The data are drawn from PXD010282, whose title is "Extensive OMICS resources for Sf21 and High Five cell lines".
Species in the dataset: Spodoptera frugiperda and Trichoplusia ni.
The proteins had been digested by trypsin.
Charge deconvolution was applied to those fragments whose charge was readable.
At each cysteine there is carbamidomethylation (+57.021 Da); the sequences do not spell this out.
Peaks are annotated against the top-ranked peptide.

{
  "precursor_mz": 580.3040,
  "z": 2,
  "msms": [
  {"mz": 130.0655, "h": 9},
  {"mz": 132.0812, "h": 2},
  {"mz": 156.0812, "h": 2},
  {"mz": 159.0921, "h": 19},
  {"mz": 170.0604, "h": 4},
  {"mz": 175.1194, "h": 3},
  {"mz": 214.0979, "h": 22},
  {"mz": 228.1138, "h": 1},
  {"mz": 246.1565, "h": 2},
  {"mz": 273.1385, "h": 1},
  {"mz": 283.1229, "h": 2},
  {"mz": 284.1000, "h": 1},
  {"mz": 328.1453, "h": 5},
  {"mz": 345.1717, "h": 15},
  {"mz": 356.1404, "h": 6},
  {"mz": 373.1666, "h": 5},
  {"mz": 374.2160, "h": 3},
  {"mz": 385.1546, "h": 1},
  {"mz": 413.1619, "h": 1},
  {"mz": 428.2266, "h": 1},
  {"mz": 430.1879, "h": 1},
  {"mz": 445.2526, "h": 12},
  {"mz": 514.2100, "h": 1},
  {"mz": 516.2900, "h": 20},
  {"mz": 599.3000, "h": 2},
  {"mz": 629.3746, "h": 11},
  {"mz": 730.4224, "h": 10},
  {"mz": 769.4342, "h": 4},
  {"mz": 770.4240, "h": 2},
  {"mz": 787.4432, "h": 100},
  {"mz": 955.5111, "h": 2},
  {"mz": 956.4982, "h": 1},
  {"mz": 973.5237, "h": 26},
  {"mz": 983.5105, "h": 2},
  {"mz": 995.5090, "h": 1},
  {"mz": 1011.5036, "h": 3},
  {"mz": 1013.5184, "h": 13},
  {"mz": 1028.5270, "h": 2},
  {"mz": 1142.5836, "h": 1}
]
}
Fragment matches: 175.12: y1+ +R, 246.16: y2+ +A, 374.22: y3+ +Q, 445.25: y4+ +A, 516.29: y5+ +A, 629.37: y6+ +L, 730.42: y7+ +T, 787.44: y8+ +G, 973.52: y9+ +W, 373.17: b2+ +WW, 430.19: b3+ +G, 428.23: y4-NH3+, 769.43: y8-H2O+, 770.42: y8-NH3+, 955.51: y9-H2O+, 956.50: y9-NH3+, 345.17: a2+, 159.09: imm. W
Likeliest peptide: WWGTLAAQAR
Assignment confidence: near certain, 99%
Molecular formula: C54H78N16O13; Calculated monoisotopic mass: 1158.5934 Da; Precursor mass error: +0.0 ppm; Share of listed intensity explained: 74%; Cleavages seen: 9 of 9; Organism: Trichoplusia ni; Observed mass: 1158.593 Da